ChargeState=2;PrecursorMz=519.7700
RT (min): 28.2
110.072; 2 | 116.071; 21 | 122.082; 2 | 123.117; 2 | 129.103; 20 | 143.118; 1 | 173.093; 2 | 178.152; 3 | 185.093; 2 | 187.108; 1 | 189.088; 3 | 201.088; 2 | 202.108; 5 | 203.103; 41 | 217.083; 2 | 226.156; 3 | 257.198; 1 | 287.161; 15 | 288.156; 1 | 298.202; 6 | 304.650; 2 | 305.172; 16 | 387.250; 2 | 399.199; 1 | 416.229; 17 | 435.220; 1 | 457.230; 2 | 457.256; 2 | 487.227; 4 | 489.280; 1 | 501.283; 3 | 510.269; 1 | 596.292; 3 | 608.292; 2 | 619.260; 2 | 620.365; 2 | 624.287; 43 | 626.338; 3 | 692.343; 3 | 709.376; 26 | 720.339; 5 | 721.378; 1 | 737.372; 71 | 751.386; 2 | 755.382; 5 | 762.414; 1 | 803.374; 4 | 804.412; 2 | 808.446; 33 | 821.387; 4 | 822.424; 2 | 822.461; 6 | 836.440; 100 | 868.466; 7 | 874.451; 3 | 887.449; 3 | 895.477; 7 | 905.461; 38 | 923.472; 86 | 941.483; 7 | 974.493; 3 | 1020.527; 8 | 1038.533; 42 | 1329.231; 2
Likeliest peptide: SENRHLVSP
Confidence: near certain
Modified residues: none; Chemical formula: C43H71N15O15; Calculated monoisotopic mass: 1037.5254 Da; Precursor mass error: +0.0 ppm; Protein: Casein kinase II subunit alpha' (CSNK2A2, P19784); Position in protein: 288-296; Species: Homo sapiens; Residues whose order the peaks leave open: S1-E2, N3-R4
Fragment ions: 836.440 [b7], 923.472 [b8], 737.372 [b6], 624.287 [b5], 1038.533 [precursor], 203.103 [y2], 905.461 [b8-H2O], 808.446 [a7], 709.376 [a6], 116.071 [y1], 895.477 [a8], 822.461 [y7], 720.339 [b6-NH3], 487.227 [b4], 189.088 [a2], 596.292 [a5], 185.093 [y2-H2O], 217.083 [b2], 110.072 [imm. H], 187.108 [internal-VS]

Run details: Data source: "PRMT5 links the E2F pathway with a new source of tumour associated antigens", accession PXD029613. Taxonomy: Homo sapiens. Sample details: strain: HCT116; material: colon cancer cells. The peptides were not produced by a protease digestion step. Instrument of acquisition: Orbitrap Fusion Lumos.